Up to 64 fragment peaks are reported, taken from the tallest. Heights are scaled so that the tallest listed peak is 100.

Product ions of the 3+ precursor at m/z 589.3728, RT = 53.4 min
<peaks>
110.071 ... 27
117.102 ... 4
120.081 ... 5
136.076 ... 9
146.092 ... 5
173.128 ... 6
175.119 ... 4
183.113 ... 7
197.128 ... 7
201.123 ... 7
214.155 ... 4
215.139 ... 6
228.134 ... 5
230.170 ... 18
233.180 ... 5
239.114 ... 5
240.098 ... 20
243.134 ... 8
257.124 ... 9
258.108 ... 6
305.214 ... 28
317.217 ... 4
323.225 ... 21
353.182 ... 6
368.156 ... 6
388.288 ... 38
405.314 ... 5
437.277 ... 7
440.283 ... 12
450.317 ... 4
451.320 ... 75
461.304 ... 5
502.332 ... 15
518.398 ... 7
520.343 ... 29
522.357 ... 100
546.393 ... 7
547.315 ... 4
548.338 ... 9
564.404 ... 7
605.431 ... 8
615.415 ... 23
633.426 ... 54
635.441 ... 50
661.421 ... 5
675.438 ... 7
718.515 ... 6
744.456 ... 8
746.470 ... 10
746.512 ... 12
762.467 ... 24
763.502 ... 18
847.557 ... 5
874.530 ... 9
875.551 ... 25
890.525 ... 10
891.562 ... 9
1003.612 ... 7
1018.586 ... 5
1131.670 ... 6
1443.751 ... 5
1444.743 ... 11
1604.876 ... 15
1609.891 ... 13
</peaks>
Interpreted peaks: {"y1": 451.32, "y2": 522.36, "y3": 635.44, "y4": 763.50, "y5": 891.56, "b2": 201.12, "b3": 633.43, "b3(2+)": 317.22, "b4": 746.51, "b5": 875.55, "b6": 1003.61, "b7": 1131.67, "y4-17": 746.47, "y5-17": 874.53, "b2-18": 183.11, "b3-18": 615.42, "a2": 173.13, "a3": 605.43, "a4": 718.52, "a5": 847.56, "int LE-28": 215.14, "int EQ-18": 240.10, "int LE": 243.13, "int QQ": 257.12, "int EQ": 258.11, "int SK[+304.2071]-18": 502.33, "int K[+304.2071]L-28": 518.40, "int SK[+304.2071]": 520.34, "int K[+304.2071]L": 546.39, "int K[+304.2071]LE": 675.44, "int SK[+304.2071]LE": 762.47, "whole tag": 305.21}
Leading candidate: ISK[+304.2071]LEQQLAK[+304.2071], very high
PTMs: a TMTpro tag on K3 and a TMTpro tag on K10; Monoisotopic mass: 1765.0959 Da; Mass error: +0.4 ppm; Backbone bonds with an ion: 8 of 9; Observed mass: 1765.097 Da

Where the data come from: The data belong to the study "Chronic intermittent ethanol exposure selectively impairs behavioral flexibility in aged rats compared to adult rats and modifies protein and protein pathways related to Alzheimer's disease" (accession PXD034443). In terms of species, the sample is from Rattus norvegicus. The peptides come from proteins digested with trypsin. The spectra were recorded on Q Exactive HF.